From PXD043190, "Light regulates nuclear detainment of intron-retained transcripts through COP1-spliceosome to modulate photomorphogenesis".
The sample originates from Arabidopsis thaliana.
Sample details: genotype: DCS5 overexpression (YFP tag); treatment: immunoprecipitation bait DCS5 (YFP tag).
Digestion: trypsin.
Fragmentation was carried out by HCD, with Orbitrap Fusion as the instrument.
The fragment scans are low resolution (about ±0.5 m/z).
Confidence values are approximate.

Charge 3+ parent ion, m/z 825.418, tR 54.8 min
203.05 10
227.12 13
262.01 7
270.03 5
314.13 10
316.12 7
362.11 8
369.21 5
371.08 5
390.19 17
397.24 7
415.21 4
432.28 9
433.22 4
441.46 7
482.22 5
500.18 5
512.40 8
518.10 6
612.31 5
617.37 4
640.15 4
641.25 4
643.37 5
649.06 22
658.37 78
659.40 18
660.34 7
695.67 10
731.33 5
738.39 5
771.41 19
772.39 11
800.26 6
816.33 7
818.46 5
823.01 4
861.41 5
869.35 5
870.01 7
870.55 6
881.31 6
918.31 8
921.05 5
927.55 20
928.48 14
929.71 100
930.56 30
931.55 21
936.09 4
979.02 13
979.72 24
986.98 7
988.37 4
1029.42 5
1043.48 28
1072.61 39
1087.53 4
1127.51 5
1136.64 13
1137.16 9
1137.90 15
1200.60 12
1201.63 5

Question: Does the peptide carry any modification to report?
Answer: Nope.

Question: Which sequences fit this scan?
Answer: TTEGEVPYREGQSIGVIPEGIDK [99%]

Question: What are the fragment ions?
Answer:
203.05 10 b2
227.12 13 none
262.01 7 none
270.03 5 none
314.13 10 b3-H2O
316.12 7 none
362.11 8 none
369.21 5 none
371.08 5 b4-H2O
390.19 17 none
397.24 7 none
415.21 4 y4-NH3
432.28 9 y4
433.22 4 none
441.46 7 none
482.22 5 none
500.18 5 b5-H2O
512.40 8 none
518.10 6 b5
612.31 5 none
617.37 4 b6
640.15 4 none
641.25 4 none
643.37 5 none
649.06 22 none
658.37 78 y6
659.40 18 y6 isotope
660.34 7 none
695.67 10 none
731.33 5 none
738.39 5 none
771.41 19 y7
772.39 11 y7 isotope
800.26 6 none
816.33 7 none
818.46 5 none
823.01 4 none
861.41 5 none
869.35 5 none
870.01 7 none
870.55 6 y8
881.31 6 none
918.31 8 none
921.05 5 none
927.55 20 y9
928.48 14 y9 isotope
929.71 100 y17++
930.56 30 none
931.55 21 none
936.09 4 none
979.02 13 y18++
979.72 24 none
986.98 7 none
988.37 4 none
1029.42 5 none
1043.48 28 y19++
1072.61 39 none
1087.53 4 none
1127.51 5 none
1136.64 13 y21++
1137.16 9 none
1137.90 15 none
1200.60 12 none
1201.63 5 none

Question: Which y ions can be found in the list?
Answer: y4, y6, y7, y8, y9, y17, y18, y19 and y21.

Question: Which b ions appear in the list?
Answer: b2, b5 and b6.

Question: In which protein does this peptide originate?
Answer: Ferredoxin--NADP reductase, leaf isozyme 1, chloroplastic (LFNR1, Q9FKW6), residues 109 to 131; the same sequence is also encoded elsewhere (other genes: 3).